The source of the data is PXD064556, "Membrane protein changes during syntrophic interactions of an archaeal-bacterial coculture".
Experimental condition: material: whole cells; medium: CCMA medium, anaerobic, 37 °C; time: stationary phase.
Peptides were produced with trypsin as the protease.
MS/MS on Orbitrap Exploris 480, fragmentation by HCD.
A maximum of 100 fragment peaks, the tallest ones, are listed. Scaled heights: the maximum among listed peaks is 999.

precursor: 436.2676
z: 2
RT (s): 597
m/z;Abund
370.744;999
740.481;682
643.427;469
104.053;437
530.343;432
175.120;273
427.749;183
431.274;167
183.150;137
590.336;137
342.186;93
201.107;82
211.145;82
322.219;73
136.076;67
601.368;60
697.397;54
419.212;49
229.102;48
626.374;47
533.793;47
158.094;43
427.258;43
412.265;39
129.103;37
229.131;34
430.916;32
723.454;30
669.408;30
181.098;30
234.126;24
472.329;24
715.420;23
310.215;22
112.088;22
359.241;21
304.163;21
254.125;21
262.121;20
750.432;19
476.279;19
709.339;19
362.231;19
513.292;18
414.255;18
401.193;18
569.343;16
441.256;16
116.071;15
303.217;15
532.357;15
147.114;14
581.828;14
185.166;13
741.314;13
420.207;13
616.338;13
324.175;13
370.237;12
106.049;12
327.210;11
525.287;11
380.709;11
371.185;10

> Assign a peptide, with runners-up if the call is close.
MPLVQKR, probability 0.99

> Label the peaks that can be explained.
104.053 immonium M; 112.088 immonium R-NH3; 158.094 y1-NH3; 175.120 y1; 183.150 int(PL-CO); 201.107 a2; 211.145 int(PL); 229.102 b2; 303.217 y2; 310.215 int(PLV); 322.219 y5++; 324.175 b3-H2O; 342.186 b3; 362.231 y6-NH3++; 370.744 y6++; 427.258 p-H2O++; 427.749 p-NH3++; 431.274 y3; 441.256 b4; 530.343 y4; 643.427 y5; 723.454 y6-NH3; 740.481 y6

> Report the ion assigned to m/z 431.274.
You are looking at y3 at m/z 431.274, which corresponds to the last 3 residues (QKR), charge 1+.

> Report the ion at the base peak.
For m/z 370.744, the assignment is y6++: the last 6 residues (PLVQKR), charge 2+.

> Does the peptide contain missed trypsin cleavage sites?
1 in total, after K6.

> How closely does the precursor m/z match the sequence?
The error is +11.1 ppm, given a calculated m/z of 436.2627.